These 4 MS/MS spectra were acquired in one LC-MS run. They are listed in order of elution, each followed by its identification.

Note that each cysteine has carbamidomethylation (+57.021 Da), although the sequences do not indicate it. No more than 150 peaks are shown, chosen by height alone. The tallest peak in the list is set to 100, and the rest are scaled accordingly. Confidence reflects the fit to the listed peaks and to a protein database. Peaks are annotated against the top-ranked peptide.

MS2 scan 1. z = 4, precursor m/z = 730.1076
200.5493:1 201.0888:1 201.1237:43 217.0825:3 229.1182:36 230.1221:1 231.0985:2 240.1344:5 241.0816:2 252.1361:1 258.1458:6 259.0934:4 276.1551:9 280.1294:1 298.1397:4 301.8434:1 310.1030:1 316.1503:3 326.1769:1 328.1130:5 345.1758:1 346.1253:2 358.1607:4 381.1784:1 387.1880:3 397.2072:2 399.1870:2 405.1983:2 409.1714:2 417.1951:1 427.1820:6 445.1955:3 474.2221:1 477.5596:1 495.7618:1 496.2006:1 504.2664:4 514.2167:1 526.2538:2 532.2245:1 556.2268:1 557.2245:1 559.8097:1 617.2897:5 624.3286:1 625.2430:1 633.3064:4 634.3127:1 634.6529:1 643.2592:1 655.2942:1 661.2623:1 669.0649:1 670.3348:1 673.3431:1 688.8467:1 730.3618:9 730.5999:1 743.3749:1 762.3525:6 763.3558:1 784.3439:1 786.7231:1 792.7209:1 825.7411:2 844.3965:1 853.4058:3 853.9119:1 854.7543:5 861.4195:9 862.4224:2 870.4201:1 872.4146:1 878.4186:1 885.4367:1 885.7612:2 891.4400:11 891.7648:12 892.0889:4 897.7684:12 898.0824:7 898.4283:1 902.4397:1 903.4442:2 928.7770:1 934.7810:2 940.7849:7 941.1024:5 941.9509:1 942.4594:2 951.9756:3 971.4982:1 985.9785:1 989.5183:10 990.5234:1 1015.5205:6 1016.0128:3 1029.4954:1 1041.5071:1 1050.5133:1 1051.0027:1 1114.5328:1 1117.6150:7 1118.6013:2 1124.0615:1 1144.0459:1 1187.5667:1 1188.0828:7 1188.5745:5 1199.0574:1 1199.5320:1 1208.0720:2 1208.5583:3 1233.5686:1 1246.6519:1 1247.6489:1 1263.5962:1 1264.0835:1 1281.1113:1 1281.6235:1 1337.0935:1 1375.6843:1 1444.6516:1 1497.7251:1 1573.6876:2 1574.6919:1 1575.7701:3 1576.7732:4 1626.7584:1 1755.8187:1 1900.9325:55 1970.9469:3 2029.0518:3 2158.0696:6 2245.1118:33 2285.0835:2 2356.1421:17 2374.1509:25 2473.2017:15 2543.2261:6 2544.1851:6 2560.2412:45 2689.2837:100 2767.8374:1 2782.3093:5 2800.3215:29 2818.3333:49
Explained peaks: 276.16: y2, 405.20: y3, 504.27: y4, 633.31: y5, 762.35: y6, 861.42: y7, 989.52: y8, 1117.62: y9, 1246.65: y10, 1375.68: y11, 1575.77: y13, 902.44: y15++, 1900.93: y16, 2029.05: y17, 2158.07: y18, 2245.11: y19, 2374.15: y20, 1187.57: y20++, 2473.20: y21, 2560.24: y22, 2689.28: y23, 2818.33: y24, 229.12: b2, 358.16: b3, 445.20: b4, 1114.53: b10, 2285.08: b20, 258.15: y2-H2O, 387.19: y3-H2O, 844.40: y7-NH3, 971.50: y8-H2O, 942.46: y16-NH3++, 2356.14: y20-H2O, 2543.23: y22-NH3, 2800.32: y24-H2O, 427.18: b4-H2O, 526.25: b5-H2O, 655.29: b6-H2O, 1199.06: b21-NH3++, 201.12: a2, 417.20: a4, 201.09: int EA, 217.08: int ES, 231.10: int EE-CO, 241.08: int EE-H2O, 259.09: int EE, 298.14: int ESV-H2O, 316.15: int ESV, 328.11: int EES-H2O, 345.18: int SEK, 346.13: int EES, 397.21: int PVEA, 474.22: int ESEK, 230.12: b2 isotope, 634.31: y5 isotope, 763.36: y6 isotope, 862.42: y7 isotope, 990.52: y8 isotope, 1247.65: y10 isotope, 1576.77: y13 isotope
Candidates, best first:
1. VEESVESEKPVEAEEEKKVEEVEEK (0.99)
Explained intensity: 76%

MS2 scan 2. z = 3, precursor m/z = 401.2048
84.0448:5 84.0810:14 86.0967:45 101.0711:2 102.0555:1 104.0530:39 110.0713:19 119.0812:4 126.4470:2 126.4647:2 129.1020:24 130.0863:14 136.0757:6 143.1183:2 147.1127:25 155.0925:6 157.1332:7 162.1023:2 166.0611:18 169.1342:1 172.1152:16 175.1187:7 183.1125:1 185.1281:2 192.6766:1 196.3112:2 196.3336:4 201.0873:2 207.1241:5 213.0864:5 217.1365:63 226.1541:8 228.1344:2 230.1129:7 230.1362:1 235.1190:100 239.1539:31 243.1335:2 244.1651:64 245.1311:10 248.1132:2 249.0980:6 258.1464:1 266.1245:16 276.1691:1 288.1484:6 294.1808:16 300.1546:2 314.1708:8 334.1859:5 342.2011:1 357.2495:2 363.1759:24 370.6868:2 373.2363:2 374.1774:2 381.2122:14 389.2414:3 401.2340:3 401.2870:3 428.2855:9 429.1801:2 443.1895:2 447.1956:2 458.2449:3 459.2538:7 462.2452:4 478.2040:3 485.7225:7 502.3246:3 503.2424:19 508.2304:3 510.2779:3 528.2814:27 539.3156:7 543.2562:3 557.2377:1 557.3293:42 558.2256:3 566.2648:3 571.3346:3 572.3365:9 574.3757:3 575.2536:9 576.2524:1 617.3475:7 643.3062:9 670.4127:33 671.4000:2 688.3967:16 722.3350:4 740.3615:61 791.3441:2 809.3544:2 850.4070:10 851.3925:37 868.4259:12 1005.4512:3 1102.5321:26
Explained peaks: 147.11: y1, 294.18: y2, 381.21: y3, 528.28: y4, 643.31: y5, 740.36: y6, 370.69: y6++, 868.43: y7, 503.24: y8++, 1102.53: y9, 334.19: b3, 462.25: b4, 129.10: y1-H2O, 130.09: y1-NH3, 276.17: y2-H2O, 850.41: y7-H2O, 851.39: y7-NH3, 543.26: y9-NH3++, 169.13: a2, 363.18: int PHQ, 478.20: int HQPD, 575.25: int PHQPD, 84.04: imm. Q-NH3, 84.08: imm. K-NH3, 101.07: imm. Q, 110.07: imm. H, 576.25: int PHQPD isotope
Candidates, best first:
1. VPHQPDFSFK (0.99)
Explained intensity: 35%
Probably mixed in: MLEALPK (2+, m/z 401.23): 244.17: y2, 245.13: b2, 357.25: y3, 428.29: y4, 557.33: y5, 670.41: y6

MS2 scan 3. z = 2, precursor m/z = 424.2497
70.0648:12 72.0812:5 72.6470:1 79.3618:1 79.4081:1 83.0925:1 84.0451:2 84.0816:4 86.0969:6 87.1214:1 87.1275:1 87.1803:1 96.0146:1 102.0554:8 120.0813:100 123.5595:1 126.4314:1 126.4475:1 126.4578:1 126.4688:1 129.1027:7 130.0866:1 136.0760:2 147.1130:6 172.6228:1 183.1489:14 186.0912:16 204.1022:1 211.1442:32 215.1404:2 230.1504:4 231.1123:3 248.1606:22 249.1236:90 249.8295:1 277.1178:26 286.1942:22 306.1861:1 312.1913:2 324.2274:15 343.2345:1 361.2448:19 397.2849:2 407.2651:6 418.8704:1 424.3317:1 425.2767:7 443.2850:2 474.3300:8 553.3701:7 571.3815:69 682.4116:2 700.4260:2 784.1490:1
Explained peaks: 147.11: y1, 248.16: y2, 361.24: y3, 474.33: y4, 571.38: y5, 286.19: y5++, 700.43: y6, 277.12: b2, 129.10: y1-H2O, 130.09: y1-NH3, 230.15: y2-H2O, 343.23: y3-H2O, 553.37: y5-H2O, 682.41: y6-H2O, 249.12: a2, 183.15: int PL-CO, 211.14: int PL, 215.14: int LT, 324.23: int PLL, 425.28: int PLLT, 70.06: imm. P, 84.05: imm. E-H2O, 84.08: imm. K-NH3, 86.10: imm. L/I, 102.06: imm. E, 120.08: imm. F
Candidates, best first:
1. FEPLLTK (0.99)
Explained intensity: 90%

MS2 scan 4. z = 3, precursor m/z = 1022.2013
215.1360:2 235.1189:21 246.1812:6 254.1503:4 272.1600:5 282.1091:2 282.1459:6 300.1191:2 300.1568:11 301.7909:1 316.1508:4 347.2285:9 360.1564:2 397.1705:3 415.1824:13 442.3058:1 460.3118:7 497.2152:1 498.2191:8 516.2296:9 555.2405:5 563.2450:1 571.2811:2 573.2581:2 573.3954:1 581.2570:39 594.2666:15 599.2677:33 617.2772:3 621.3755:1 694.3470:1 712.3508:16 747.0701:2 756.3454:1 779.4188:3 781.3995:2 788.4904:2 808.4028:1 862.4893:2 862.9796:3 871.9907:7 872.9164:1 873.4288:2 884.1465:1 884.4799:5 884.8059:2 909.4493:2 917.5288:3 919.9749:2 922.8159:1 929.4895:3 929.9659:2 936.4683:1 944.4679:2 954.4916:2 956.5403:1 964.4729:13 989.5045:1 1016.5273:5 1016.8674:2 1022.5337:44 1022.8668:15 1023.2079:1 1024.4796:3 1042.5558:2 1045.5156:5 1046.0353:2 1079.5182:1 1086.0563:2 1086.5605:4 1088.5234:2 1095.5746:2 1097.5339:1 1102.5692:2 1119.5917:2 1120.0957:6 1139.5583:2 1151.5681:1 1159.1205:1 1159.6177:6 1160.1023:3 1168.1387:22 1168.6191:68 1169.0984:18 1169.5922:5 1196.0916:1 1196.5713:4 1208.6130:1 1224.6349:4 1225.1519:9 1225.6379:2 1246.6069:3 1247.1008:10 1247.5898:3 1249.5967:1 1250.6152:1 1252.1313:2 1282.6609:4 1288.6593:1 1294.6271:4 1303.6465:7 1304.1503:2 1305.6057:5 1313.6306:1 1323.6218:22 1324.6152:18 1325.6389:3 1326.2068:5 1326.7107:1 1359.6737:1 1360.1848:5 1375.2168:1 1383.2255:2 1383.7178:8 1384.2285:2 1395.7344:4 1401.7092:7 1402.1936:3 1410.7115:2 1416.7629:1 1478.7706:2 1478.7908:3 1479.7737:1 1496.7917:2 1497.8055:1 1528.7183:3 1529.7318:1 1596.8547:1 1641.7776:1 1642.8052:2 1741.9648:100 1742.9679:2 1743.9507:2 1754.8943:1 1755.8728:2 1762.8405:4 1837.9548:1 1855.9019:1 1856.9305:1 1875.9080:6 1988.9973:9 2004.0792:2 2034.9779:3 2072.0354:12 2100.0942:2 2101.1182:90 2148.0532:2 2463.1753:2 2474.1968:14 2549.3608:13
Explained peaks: 246.18: y2, 347.23: y3, 460.31: y4, 573.40: y5, 788.49: y7, 917.53: y8, 1741.96: y15, 2004.08: y17, 2101.12: y18, 1119.59: y19++, 2549.36: y22, 1383.23: y24++, 300.16: b3, 415.18: b4, 516.23: b5, 617.28: b6, 964.47: b9, 1323.62: b12, 2034.98: b18, 2148.05: b19, 1246.61: b22++, 1359.67: b24++, 442.31: y4-H2O, 862.49: y15-H2O++, 862.98: y15-NH3++, 1042.56: y18-NH3++, 1159.12: y20-H2O++, 282.15: b3-H2O, 397.17: b4-H2O, 498.22: b5-H2O, 599.27: b6-H2O, 712.35: b7-H2O, 1305.61: b12-H2O, 944.47: b17-H2O++, 2474.20: b22-H2O, 1294.63: b23-NH3++, 272.16: a3, 1016.53: precursor-NH3+++, 235.12: int PH, 316.15: int SID, 360.16: int PFD, 497.22: int HPFD, 594.27: int PHPFD, 1016.87: precursor-NH3+++ isotope, 1324.62: b12 isotope, 1742.97: y15 isotope
Candidates, best first:
1. [Acetyl]-GSIDTTLPHPFDPLSREEIENTILTVK (0.99)
Explained intensity: 51%

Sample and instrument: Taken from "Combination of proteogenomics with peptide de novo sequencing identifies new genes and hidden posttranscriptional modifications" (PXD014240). The analysed material came from Sordaria macrospora. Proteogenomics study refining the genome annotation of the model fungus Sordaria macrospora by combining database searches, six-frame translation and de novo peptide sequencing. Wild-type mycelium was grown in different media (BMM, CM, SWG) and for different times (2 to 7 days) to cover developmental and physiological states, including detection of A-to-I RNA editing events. The proteins had been digested by trypsin.